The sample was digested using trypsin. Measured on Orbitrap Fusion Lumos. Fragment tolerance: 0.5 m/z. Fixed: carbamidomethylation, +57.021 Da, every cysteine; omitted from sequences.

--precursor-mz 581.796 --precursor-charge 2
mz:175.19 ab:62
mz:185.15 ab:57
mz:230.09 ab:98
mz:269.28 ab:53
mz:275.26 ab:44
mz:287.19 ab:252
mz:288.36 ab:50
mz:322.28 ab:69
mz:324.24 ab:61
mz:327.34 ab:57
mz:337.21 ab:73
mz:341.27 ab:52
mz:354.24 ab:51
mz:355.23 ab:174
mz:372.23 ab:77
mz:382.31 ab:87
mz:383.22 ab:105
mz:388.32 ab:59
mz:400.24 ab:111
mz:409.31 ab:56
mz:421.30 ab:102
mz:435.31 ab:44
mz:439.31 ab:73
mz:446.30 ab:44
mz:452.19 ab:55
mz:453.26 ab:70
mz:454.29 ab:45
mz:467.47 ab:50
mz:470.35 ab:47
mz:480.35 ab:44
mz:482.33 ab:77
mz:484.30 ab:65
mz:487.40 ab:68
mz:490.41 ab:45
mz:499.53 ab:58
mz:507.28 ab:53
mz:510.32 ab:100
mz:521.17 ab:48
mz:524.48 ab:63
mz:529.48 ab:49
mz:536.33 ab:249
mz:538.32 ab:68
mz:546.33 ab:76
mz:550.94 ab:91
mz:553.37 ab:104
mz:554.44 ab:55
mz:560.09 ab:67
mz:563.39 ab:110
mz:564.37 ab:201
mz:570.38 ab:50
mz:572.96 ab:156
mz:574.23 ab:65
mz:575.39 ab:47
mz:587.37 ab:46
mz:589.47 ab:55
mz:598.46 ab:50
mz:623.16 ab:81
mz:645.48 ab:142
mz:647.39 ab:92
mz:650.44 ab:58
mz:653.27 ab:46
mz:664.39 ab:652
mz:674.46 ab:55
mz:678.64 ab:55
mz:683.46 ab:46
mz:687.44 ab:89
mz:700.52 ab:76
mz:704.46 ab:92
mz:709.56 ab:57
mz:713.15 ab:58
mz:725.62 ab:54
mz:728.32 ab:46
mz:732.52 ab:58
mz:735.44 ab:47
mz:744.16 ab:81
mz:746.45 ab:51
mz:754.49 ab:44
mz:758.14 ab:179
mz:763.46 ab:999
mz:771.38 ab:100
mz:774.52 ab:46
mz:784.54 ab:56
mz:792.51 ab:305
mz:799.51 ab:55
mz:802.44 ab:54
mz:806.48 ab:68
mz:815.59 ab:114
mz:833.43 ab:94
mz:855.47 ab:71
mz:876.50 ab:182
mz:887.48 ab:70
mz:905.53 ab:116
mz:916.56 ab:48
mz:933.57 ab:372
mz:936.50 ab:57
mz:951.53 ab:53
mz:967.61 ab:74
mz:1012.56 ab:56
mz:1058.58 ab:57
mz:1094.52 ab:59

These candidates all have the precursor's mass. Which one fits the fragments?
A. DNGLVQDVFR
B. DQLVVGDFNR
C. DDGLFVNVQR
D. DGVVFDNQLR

Candidate A. Looking at matched b and y ions, we get 15 for A, 5 for B, 4 for C and 6 for D.

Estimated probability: 0.99
Annotated peaks: y(6) 763.46, y(5) 664.39, y(8) 933.57, b(3) 287.19, y(4) 536.33, y(7) 876.50, precursor-18^2 572.96, b(4) 400.24, b(4)-17 383.22, y(3) 421.30, b(2) 230.09, y(5)-17 647.39, b(4)-18 or y(6)^2 382.31, a(4) 372.23, b(5)-17 482.33, y(2) 322.28, y(1) 175.19, y(6)-17 746.45, y(8)-17 916.56